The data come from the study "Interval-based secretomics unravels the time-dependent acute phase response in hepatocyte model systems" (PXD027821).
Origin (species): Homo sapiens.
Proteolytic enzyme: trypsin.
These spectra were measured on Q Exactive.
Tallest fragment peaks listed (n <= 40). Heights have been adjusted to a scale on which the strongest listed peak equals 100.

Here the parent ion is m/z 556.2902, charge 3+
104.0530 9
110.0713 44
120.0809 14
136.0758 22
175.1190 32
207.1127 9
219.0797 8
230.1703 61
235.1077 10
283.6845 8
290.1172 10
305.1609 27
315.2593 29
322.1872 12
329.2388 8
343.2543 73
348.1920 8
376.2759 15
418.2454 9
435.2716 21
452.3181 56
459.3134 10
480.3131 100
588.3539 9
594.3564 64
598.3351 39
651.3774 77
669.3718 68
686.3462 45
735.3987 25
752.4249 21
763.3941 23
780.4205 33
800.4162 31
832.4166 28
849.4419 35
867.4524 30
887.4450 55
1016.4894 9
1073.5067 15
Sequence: (tmt)-IHNGESMAYLFR [0.99]
Modified residues: a TMT 6/10/11-plex tag on the N-terminus; Chemical formula: C72[13C]4H116N19[15N]O20S; Precursor error: -0.7 ppm; Intensity explained: 88%; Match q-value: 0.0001; Source protein: Phosphoribosyl pyrophosphate synthase-associated protein 1 (PRPSAP1, Q14558); Taxon: Homo sapiens; Neutral mass: 1665.849 Da; Order not shown by the fragments: none
Identified fragments: 104.0530 (immonium M); 110.0713 (immonium H); 120.0809 (immonium F); 136.0758 (immonium Y); 175.1190 (y1); 207.1127 (int. AY-CO); 219.0797 (int. SM); 230.1703 (cleaved tag); 235.1077 (int. AY); 290.1172 (int. SMA); 305.1609 (y2-NH3); 315.2593 (a1); 322.1872 (y2); 343.2543 (b1); 348.1920 (int. AYL); 418.2454 (y3-NH3); 435.2716 (y3); 452.3181 (a2); 480.3131 (b2); 594.3564 (b3); 598.3351 (y4); 651.3774 (b4); 669.3718 (y5); 752.4249 (a5); 763.3941 (b5-NH3); 780.4205 (b5); 800.4162 (y6); 849.4419 (b6-H2O); 867.4524 (b6); 887.4450 (y7); 1016.4894 (y8); 1073.5067 (y9)